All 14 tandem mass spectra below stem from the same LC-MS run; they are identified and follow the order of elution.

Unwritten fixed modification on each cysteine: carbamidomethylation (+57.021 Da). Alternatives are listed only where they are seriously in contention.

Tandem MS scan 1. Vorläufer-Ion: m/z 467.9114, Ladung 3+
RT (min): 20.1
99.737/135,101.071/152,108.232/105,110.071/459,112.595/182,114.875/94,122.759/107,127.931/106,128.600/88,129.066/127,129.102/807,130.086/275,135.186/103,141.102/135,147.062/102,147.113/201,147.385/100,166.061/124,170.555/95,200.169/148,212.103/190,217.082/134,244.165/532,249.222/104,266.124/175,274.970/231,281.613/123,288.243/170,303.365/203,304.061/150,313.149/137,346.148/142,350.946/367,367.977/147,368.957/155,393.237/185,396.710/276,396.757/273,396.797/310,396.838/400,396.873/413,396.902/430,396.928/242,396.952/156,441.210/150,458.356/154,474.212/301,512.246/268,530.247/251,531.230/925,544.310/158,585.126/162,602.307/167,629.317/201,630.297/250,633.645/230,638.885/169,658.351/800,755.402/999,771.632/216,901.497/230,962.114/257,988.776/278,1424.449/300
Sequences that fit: {"QPHQGVPNTQAPK": "90%"}
Matched peaks: y7 = 755.402, b5-NH3 = 531.230, y1-H2O = 129.102, y6 = 658.351, y2 = 244.165, imm. H = 110.071, b4-NH3 = 474.212, y1-NH3 = 130.086, int(PNTQA) = 512.246, b5-H2O = 530.247, b6-NH3 = 630.297, y1 = 147.113, b6-H2O = 629.317, y5 = 544.310, a1 = 101.071, int(PNTQ) = 441.210, b3-NH3 = 346.148, int(PNT) = 313.149

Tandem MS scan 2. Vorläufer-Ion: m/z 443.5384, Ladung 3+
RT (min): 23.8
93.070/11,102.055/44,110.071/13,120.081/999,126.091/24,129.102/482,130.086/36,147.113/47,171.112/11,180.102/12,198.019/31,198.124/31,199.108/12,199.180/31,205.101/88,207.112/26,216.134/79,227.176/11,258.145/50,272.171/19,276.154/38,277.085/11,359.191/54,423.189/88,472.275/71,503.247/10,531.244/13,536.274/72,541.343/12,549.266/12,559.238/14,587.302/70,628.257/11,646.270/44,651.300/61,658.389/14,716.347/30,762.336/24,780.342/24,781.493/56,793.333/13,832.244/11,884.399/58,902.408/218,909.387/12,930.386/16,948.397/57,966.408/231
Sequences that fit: {"FSKGEEDLM[Oxidation]EK": "99%"}
Matched peaks: imm. F = 120.081, y1-H2O = 129.102, y8 = 966.408, y8-CH4SO = 902.408, y3 = 423.189, int(SK) = 216.134, y4 = 536.274, y4-CH4SO = 472.275, y5-CH4SO = 587.302, y5 = 651.300, y8-H2O = 948.397, y3-CH4SO = 359.191, y2-H2O = 258.145, y1 = 147.113, imm. E = 102.055, y2 = 276.154, y1-NH3 = 130.086, int(SK-H2O) = 198.124, y6-CH4SO = 716.347, a2 = 207.112, y6-H2O = 762.336, y6 = 780.342, b7 = 793.333, y7 = 909.387, b5 = 549.266, int(M[Oxidation]E) = 277.085

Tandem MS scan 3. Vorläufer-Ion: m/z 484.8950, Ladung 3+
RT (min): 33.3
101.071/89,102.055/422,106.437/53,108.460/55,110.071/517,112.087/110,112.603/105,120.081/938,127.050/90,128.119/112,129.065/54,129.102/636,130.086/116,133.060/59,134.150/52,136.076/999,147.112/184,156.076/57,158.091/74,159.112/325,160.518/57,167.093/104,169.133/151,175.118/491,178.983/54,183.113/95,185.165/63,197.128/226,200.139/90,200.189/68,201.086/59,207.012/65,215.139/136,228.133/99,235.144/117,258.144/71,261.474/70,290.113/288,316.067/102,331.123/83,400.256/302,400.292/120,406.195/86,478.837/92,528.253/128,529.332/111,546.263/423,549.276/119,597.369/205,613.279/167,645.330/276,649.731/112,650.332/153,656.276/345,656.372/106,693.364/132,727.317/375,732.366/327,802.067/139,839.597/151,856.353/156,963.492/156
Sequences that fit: {"NLENSYSVEQNR": "90%"}
Matched peaks: imm. Y = 136.076, y1 = 175.118, y4 = 546.263, imm. E = 102.055, y6 = 732.366, y5 = 645.330, y10^2 = 613.279, y4-H2O = 528.253, imm. R-NH3 = 112.087, b2 = 228.133, a2 = 200.139, imm. Q = 101.071, int(ENS) = 331.123, y1-NH3 = 158.091

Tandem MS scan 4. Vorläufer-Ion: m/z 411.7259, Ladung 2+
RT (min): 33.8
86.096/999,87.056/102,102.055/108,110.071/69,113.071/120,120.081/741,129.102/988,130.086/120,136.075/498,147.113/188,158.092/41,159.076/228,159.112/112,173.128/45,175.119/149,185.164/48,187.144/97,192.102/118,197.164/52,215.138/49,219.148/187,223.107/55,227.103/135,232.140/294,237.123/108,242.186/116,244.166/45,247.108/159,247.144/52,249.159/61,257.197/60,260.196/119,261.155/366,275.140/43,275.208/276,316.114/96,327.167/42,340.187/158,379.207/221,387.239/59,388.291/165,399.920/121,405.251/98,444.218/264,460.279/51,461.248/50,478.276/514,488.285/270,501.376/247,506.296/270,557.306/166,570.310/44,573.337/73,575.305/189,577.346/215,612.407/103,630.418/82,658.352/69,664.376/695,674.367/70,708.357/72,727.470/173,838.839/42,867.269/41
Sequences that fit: {"SASVVGFR": "99%"}
Matched peaks: imm. F = 120.081, y6 = 664.376, y4 = 478.276, b2 = 159.076, y3 = 379.207, y5 = 577.346, y1 = 175.119, y4-NH3 = 461.248, b4-H2O = 327.167, y1-NH3 = 158.092
Another precursor seems to contribute: KYLTPEIIKK (3+), giving y1 = 147.113, y2 = 275.208, y3 = 388.291, b3 = 405.251, y4 = 501.376, b4 = 506.296, y5 = 630.418, y6 = 727.470

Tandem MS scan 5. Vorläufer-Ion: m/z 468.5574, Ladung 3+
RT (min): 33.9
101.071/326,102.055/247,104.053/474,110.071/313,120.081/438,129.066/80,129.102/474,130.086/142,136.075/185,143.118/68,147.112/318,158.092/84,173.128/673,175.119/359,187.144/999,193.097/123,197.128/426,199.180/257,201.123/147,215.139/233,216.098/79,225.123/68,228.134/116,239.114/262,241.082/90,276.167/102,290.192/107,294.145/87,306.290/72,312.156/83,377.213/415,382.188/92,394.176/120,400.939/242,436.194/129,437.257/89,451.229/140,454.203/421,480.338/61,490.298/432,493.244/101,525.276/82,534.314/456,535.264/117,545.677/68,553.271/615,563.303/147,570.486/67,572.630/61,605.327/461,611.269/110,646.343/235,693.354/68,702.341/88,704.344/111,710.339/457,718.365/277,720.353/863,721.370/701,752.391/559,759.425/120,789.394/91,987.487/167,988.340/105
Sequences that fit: {"THSQVMDDLTTR": "99%"}
Matched peaks: y6 = 720.353, b5 = 553.271, imm. M = 104.053, y5 = 605.327, y4 = 490.298, b4 = 454.203, y3 = 377.213, y1 = 175.119, imm. Q = 101.071, imm. H = 110.071, b2 = 239.114, b4-H2O = 436.194, b5-H2O = 535.264, y2 = 276.167, y6-H2O = 702.341, y1-NH3 = 158.092, a5 = 525.276

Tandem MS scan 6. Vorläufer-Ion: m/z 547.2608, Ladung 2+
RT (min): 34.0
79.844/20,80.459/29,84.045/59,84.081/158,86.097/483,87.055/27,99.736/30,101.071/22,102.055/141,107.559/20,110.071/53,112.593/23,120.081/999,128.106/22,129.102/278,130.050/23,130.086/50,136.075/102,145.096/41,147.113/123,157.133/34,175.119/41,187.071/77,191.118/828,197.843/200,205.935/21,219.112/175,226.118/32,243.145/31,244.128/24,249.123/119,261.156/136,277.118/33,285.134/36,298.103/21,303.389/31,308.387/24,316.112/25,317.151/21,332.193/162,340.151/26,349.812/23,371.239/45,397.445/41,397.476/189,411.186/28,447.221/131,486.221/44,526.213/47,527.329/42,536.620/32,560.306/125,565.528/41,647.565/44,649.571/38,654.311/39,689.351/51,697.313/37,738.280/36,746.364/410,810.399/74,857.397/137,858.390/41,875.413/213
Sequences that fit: {"AFEGELDANK": "99%"}
Matched peaks: imm. F = 120.081, a2 = 191.118, imm. L/I = 86.097, y7 = 746.364, y1-H2O = 129.102, y8 = 875.413, b2 = 219.112, y3 = 332.193, imm. K-NH3 = 84.081, imm. E = 102.055, y8-H2O = 857.397, y2 = 261.156, y4 = 447.221, y5 = 560.306, y1 = 147.113, int(FE-CO) = 249.123, int(EG) = 187.071, imm. E-H2O = 84.045, y6 = 689.351, y1-NH3 = 130.086, y8-NH3 = 858.390, int(FE) = 277.118, y2-H2O = 243.145, imm. N = 87.055, int(EGE) = 316.112, y2-NH3 = 244.128, int(EGE-H2O) = 298.103

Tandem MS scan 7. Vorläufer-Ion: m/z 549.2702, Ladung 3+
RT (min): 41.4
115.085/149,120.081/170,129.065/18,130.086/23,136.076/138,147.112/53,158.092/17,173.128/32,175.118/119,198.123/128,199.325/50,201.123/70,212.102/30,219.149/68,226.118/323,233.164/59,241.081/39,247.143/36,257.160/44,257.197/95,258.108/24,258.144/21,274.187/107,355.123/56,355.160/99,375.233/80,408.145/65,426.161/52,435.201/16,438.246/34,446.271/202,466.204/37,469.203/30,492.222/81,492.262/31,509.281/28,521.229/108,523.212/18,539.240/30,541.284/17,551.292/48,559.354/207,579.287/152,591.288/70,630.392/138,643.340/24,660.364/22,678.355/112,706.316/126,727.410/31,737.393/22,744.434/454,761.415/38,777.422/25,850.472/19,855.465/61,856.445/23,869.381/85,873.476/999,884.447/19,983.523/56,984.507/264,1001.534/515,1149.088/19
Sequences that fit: {"HAEGALVVYDVGCQK": "90%"}
Matched peaks: b6 = 579.287, imm. Y = 136.076, y6 = 706.316, b7 = 678.355, y7 = 869.381, y4 = 492.222, y5 = 591.288, y1 = 147.112, a6 = 551.292, y2-H2O = 257.160, b5 = 466.204, b8 = 777.422, y1-NH3 = 130.086, y2-NH3 = 258.144, y3 = 435.201

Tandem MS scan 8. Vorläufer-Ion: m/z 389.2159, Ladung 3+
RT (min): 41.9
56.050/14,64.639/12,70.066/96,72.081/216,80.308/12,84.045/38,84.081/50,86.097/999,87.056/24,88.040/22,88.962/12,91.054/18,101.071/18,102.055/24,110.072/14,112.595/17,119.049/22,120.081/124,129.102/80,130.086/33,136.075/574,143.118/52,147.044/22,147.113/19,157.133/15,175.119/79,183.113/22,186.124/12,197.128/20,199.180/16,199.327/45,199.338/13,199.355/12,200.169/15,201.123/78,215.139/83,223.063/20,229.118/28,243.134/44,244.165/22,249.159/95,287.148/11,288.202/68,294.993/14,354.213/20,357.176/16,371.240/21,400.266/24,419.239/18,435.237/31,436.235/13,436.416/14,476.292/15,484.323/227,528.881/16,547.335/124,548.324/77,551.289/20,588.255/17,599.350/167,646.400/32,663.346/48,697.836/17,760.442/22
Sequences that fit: {"YLENVFRPK": "99%"}
Matched peaks: imm. L/I = 86.097, imm. Y = 136.075, imm. V = 72.081, y4 = 547.335, imm. F = 120.081, imm. P = 70.066, a2 = 249.159, int(LE-CO) = 215.139, y1-H2O = 129.102, imm. K-NH3 = 84.081, int(LE) = 243.134, imm. E-H2O = 84.045, y1-NH3 = 130.086, y5 = 646.400, imm. E = 102.055, imm. N = 87.056, y3 = 400.266, y2 = 244.165, y6 = 760.442, y1 = 147.113, int(LEN) = 357.176

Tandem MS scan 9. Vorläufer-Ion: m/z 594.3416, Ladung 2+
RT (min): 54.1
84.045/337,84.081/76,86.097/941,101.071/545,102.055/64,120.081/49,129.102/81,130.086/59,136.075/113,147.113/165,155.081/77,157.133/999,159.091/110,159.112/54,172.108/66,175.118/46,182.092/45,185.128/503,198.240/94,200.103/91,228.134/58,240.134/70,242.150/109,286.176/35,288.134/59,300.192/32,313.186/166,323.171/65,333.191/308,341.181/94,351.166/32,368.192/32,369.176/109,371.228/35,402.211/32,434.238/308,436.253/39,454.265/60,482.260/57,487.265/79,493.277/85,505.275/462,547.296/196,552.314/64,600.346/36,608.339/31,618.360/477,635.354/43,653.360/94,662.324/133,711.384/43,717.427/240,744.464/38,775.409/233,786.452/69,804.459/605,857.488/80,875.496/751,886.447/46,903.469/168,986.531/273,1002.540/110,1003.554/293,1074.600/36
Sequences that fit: {"ALQASVLATWK": "99%"}
Matched peaks: a2 = 157.133, imm. L/I = 86.097, y8 = 875.496, y7 = 804.459, imm. Q = 101.071, b2 = 185.128, y5 = 618.360, y4 = 505.275, imm. Q-NH3 = 84.045, y3 = 434.238, y2 = 333.191, y9 = 1003.554, y9-NH3 = 986.531, y6 = 717.427, b3 = 313.186, y1 = 147.113, imm. W = 159.091, int(LQ) = 242.150, int(QA) = 200.103, y9-H2O^2 = 493.277, y1-H2O = 129.102, y8-H2O = 857.488, y4-H2O = 487.265, imm. K-NH3 = 84.081, y7-H2O = 786.452, int(QA-CO) = 172.108, b6-H2O = 552.314, y1-NH3 = 130.086, int(TW) = 288.134, y5-H2O = 600.346, int(LAT) = 286.176, int(ASVL) = 371.228, int(SVL) = 300.192

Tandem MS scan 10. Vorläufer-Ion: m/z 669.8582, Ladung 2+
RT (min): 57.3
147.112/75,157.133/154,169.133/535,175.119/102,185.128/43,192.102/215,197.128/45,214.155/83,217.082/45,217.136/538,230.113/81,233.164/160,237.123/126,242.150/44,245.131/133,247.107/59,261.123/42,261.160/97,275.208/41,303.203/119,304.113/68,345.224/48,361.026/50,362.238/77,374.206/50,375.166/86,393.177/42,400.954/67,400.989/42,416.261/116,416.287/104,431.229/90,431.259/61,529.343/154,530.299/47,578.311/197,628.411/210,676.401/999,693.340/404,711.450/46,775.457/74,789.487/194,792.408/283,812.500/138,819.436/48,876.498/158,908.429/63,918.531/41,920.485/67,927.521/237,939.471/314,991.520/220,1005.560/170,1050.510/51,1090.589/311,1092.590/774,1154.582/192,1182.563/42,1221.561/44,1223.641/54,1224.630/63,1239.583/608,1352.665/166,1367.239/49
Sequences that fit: {"ALYDTM[Oxidation]VIAGLR": "90%"}
Matched peaks: y10-CH4SO = 1090.589, y9-CH4SO = 927.521, y9 = 991.520, y6 = 628.411, y10 = 1154.582, y8 = 876.498, y5 = 529.343, a2 = 157.133, y8-CH4SO = 812.500, y4 = 416.261, y1 = 175.119, y7 = 775.457, y3 = 345.224, y7-CH4SO = 711.450, b2 = 185.128
Another precursor seems to contribute: YTQLFIGNEFVDSESKK (3+), giving y1 = 147.112, y2 = 275.208, y3 = 362.238, b3 = 393.177, y5 = 578.311, y6 = 693.340, y7 = 792.408, y8 = 939.471, y10 = 1182.563, y11 = 1239.583, y12 = 1352.665

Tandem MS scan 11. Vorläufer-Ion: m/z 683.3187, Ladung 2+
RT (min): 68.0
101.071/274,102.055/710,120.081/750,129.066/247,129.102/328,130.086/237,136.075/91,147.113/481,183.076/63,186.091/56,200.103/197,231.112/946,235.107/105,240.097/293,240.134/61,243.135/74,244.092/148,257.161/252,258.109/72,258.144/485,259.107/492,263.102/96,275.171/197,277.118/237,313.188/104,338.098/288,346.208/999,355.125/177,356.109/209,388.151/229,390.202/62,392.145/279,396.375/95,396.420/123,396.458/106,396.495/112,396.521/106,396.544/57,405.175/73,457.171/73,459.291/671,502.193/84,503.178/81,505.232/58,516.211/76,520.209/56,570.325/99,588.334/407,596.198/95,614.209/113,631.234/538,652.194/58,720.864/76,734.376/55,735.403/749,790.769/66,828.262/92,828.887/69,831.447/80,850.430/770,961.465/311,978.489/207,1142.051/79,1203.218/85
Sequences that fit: {"[Gln->pyro-Glu]-QFEQDFEIAQK": "99%"}
Matched peaks: y3 = 346.208, a2 = 231.112, y7 = 850.430, imm. F = 120.081, y6 = 735.403, imm. E = 102.055, y4 = 459.291, b5 = 631.234, b2 = 259.107, y2-NH3 = 258.144, y1 = 147.113, y5 = 588.334, y1-H2O = 129.102, y8-NH3 = 961.465, int(EQ-H2O) = 240.097, int(DFE) = 392.145, imm. Q = 101.071, y2-H2O = 257.161, int(FE) = 277.118, y1-NH3 = 130.086, b3 = 388.151, y8 = 978.489, y2 = 275.171, int(AQ) = 200.103, int(QD) = 244.092, b5-NH3 = 614.209, int(DF-CO) = 235.107, int(IAQ) = 313.188, y5-H2O = 570.325, int(DF) = 263.102, b4 = 516.211, int(EI) = 243.135, int(FEQ) = 405.175, int(EQ) = 258.109, int(FEI) = 390.202, int(DFEI) = 505.232

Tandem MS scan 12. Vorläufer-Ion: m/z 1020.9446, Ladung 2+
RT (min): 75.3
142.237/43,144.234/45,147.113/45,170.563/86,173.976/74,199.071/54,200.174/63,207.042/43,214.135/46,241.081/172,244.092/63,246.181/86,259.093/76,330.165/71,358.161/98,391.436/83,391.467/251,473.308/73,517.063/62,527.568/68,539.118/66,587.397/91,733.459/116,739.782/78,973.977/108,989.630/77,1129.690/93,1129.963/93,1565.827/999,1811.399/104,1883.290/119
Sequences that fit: {"[Acetyl]-SEVNECECEEFLNIVK": "90%"}
Matched peaks: b2-H2O = 241.081, y6 = 733.459, b3 = 358.161, y2 = 246.181, b2 = 259.093, y4 = 473.308, a3 = 330.165, y1 = 147.113

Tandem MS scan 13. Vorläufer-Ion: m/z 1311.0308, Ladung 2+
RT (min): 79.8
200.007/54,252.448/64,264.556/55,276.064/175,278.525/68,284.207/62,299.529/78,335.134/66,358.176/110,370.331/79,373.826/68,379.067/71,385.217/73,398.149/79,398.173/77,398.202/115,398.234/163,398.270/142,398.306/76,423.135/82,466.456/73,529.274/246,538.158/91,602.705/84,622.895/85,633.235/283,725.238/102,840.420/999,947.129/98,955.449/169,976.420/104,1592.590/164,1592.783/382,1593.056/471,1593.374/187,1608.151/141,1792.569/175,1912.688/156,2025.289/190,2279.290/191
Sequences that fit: {"[Gln->pyro-Glu]-QFVCDFCDDFSYVDPVDGSHTK": "90%"}
Matched peaks: y8 = 840.420, b5 = 633.235, y5 = 529.274, y9 = 955.449, b3 = 358.176, int(DFCD) = 538.158, int(CDF) = 423.135, int(FSY) = 398.173, y3 = 385.217

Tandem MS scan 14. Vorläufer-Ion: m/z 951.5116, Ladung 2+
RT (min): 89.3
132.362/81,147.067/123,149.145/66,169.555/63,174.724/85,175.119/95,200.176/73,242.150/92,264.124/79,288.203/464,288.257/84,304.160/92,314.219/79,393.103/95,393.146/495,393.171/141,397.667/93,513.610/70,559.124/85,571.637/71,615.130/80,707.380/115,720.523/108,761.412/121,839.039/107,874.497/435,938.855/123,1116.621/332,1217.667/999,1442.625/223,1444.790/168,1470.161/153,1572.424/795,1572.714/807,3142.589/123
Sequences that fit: {"DTLQNLTLELSTLGDLR": "90%"}
Matched peaks: y11 = 1217.667, y2 = 288.203, y8 = 874.497, y10 = 1116.621, y13 = 1444.790, y7 = 761.412, y1 = 175.119

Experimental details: This one is from Schistosoma mansoni. Recorded for this sample: material: esophageal fragment of adult worm; time: adult, 45 days after mouse infection. Proteins were digested with trypsin. Recorded on Q Exactive HF.